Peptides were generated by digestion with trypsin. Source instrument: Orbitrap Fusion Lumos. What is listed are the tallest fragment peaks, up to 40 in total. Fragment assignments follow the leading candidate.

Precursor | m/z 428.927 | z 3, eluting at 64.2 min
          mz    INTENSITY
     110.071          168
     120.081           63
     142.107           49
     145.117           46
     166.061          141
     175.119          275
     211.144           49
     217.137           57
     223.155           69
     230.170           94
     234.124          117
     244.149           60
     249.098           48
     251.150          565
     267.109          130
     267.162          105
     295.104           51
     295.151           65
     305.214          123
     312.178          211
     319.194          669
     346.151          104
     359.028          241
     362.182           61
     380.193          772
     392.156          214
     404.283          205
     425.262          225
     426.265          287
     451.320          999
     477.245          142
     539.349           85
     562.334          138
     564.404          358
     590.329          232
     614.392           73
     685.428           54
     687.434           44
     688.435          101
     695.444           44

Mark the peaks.
451.320 y1+ +K(+304.21), 564.404 y2+ +L, 695.444 y3+ +M, 251.150 b2+ +IH, 380.193 b3+ +E, 477.245 b4+ +P, 590.329 b5+ +I, 362.182 b3-H2O+, 223.155 a2+, 562.334 a5+, 211.144 int. PI, 249.098 int. HE-H2O, 267.109 int. HE, 110.071 imm(H), 305.214 whole tag

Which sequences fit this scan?
IHEPIMLK(+304.21) (confidence 0.99)